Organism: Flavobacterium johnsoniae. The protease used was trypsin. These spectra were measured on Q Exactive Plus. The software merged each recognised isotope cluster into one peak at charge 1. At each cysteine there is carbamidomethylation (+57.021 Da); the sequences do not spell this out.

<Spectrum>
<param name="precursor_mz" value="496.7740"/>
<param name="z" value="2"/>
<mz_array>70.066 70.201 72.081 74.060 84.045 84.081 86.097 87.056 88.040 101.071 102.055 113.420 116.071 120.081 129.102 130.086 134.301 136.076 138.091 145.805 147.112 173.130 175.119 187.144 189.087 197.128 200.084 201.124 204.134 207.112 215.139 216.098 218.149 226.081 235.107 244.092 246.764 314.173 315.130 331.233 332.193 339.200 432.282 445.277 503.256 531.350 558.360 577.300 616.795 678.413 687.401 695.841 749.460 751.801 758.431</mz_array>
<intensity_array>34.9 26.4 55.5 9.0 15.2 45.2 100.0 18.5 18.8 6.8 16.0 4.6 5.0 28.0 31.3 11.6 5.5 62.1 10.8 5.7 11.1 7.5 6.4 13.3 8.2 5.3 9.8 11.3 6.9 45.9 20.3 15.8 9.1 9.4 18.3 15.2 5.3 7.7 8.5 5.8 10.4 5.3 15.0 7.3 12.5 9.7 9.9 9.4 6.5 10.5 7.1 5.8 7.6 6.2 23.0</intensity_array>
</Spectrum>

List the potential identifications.
NEAFVTLAK
Match confidence: confident
Alternatives: none found

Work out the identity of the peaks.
[(147.11, "y(1)"), (218.15, "y(2)"), (331.23, "y(3)"), (432.28, "y(4)"), (531.35, "y(5)"), (678.41, "y(6)"), (749.46, "y(7)"), (244.09, "b(2)"), (315.13, "b(3)"), (129.10, "y(1)-H2O"), (130.09, "y(1)-NH3"), (201.12, "y(2)-NH3"), (226.08, "b(2)-H2O"), (87.06, "a(1)"), (216.10, "a(2)"), (72.08, "immonium V"), (74.06, "immonium T"), (84.05, "immonium E-H2O"), (84.08, "immonium K-NH3"), (86.10, "immonium L/I"), (102.06, "immonium E"), (120.08, "immonium F")]

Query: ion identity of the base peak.
It is immonium L/I at m/z 86.097: the immonium ion of leucine or isoleucine.

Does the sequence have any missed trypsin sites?
There are none.